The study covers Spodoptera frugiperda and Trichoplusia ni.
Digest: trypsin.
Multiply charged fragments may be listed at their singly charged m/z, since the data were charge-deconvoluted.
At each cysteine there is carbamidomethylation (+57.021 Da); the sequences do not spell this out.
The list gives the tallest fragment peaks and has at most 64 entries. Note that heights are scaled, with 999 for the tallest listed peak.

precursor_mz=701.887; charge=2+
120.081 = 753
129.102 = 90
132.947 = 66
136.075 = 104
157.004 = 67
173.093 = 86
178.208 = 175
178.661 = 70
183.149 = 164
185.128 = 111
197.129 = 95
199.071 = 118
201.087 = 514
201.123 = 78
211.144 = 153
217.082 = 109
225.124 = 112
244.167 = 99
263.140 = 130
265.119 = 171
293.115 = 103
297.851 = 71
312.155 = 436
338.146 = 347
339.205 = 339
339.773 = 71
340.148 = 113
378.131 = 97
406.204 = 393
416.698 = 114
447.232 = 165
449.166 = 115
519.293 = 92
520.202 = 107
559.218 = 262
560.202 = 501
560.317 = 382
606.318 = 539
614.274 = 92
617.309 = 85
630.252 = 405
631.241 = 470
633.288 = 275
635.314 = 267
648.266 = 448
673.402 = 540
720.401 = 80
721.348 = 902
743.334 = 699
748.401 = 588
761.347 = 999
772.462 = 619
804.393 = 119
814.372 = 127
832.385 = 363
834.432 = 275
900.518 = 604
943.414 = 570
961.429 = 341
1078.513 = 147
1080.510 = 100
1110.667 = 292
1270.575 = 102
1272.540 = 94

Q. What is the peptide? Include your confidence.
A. EYPLQVLLTNGR
Confidence in the match: secure, 99%

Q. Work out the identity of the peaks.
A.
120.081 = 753 [?]
129.102 = 90 [?]
132.947 = 66 [?]
136.075 = 104 [Y immonium]
157.004 = 67 [?]
173.093 = 86 [?]
178.208 = 175 [?]
178.661 = 70 [?]
183.149 = 164 [?]
185.128 = 111 [?]
197.129 = 95 [?]
199.071 = 118 [?]
201.087 = 514 [?]
201.123 = 78 [?]
211.144 = 153 [?]
217.082 = 109 [?]
225.124 = 112 [?]
244.167 = 99 [?]
263.140 = 130 [?]
265.119 = 171 [a2]
293.115 = 103 [b2]
297.851 = 71 [?]
312.155 = 436 [?]
338.146 = 347 [?]
339.205 = 339 [?]
339.773 = 71 [?]
340.148 = 113 [?]
378.131 = 97 [?]
406.204 = 393 [?]
416.698 = 114 [?]
447.232 = 165 [y4]
449.166 = 115 [?]
519.293 = 92 [?]
520.202 = 107 [?]
559.218 = 262 [?]
560.202 = 501 [?]
560.317 = 382 [y5]
606.318 = 539 [?]
614.274 = 92 [?]
617.309 = 85 [?]
630.252 = 405 [?]
631.241 = 470 [?]
633.288 = 275 [?]
635.314 = 267 [?]
648.266 = 448 [?]
673.402 = 540 [y6]
720.401 = 80 [?]
721.348 = 902 [?]
743.334 = 699 [?]
748.401 = 588 [?]
761.347 = 999 [?]
772.462 = 619 [?]
804.393 = 119 [?]
814.372 = 127 [?]
832.385 = 363 [?]
834.432 = 275 [?]
900.518 = 604 [?]
943.414 = 570 [?]
961.429 = 341 [?]
1078.513 = 147 [?]
1080.510 = 100 [?]
1110.667 = 292 [y10]
1270.575 = 102 [?]
1272.540 = 94 [?]

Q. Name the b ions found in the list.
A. b2.

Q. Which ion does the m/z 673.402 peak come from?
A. Identity of m/z 673.402: y6 - the last 6 residues (LLTNGR), charge 1+.

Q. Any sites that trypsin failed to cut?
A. None present.

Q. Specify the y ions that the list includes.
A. y4, y5, y6 and y10.